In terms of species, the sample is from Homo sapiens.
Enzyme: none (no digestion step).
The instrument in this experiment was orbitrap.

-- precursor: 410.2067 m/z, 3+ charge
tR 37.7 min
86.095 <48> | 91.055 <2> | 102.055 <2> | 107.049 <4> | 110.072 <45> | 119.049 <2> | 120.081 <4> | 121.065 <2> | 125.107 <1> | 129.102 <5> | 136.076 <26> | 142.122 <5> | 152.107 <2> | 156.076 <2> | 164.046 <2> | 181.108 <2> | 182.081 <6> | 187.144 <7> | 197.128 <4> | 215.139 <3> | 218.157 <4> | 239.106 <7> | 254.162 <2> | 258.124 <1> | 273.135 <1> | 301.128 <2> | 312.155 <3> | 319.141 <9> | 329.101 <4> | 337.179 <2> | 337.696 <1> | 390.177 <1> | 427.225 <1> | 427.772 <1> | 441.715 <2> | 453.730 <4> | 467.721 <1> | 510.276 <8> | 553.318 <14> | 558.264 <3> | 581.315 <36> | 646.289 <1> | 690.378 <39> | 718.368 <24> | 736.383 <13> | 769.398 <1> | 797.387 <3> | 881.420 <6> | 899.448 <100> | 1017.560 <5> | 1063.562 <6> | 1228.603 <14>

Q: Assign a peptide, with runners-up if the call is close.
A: LTDPRGAQAHY (confidence 99%)

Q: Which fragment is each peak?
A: 86.095 [imm. L/I] | 110.072 [imm. H] | 136.076 [imm. Y] | 182.081 [y1] | 187.144 [a2] | 197.128 [b2-H2O] | 215.139 [b2] | 254.162 [int PR] | 301.128 [y2-H2O] | 312.155 [b3-H2O] | 319.141 [y2] | 390.177 [y3] | 441.715 [y8-NH3^2] | 510.276 [int PRGAQ] | 558.264 [y10^2] | 581.315 [int PRGAQA] | 646.289 [y6] | 899.448 [y8] | 1228.603 [prec]

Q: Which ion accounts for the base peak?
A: m/z: 899.448 | Ion: y8 | Description: the last 8 residues (PRGAQAHY), charge 1+

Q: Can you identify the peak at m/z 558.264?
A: The signal at m/z 558.264 corresponds to y10^2, namely the last 10 residues (TDPRGAQAHY), charge 2+.